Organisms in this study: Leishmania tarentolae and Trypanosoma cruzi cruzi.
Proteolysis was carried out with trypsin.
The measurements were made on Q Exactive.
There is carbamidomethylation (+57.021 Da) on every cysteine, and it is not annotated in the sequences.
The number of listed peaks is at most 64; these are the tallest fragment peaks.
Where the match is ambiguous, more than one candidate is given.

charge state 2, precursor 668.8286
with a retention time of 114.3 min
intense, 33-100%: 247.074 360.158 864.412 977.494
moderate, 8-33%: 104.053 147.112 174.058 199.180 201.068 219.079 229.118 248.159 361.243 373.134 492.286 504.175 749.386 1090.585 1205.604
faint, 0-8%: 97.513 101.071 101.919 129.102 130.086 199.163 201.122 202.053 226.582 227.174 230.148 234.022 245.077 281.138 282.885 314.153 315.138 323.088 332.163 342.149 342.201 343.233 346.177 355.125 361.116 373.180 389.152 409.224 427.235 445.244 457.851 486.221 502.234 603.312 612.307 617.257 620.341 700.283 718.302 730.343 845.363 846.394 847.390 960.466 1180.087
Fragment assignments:
- b2, 247.074
- y7, 864.412
- b3, 360.158
- y8, 977.494
- immonium M, 104.053
- a2, 219.079
- int(LI-CO), 199.180
- y6, 749.386
- int(DEQ), 373.134
- y10, 1205.604
- int(DEQM), 504.175
- y9, 1090.585
- y2, 248.159
- y3, 361.243
- y4, 492.286
- y1, 147.112
- int(DL), 229.118
- y5, 620.341
- int(DL-CO), 201.122
- int(LI), 227.174
- y1-H2O, 129.102
- a3, 332.163
- int(DE), 245.077
- b7, 845.363
- y1-NH3, 130.086
- y2-H2O, 230.148
- y10++, 603.312
- int(EQML), 502.234
- immonium Q, 101.071
- y7-NH3, 847.390
- y8-NH3, 960.466
- y7-H2O, 846.394
- int(DLI), 342.201
- int(MLT), 346.177
- int(IDEQ), 486.221
- y3-H2O, 343.233
- b3-H2O, 342.149
- int(DEQ-H2O), 355.125
Suggested sequence: MDLIDEQMLTK, 99%
Calculated monoisotopic mass: 1335.6414 Da | Mass error: +0.9 ppm | Intensity explained: 86% | Backbone bonds with an ion: 10 of 10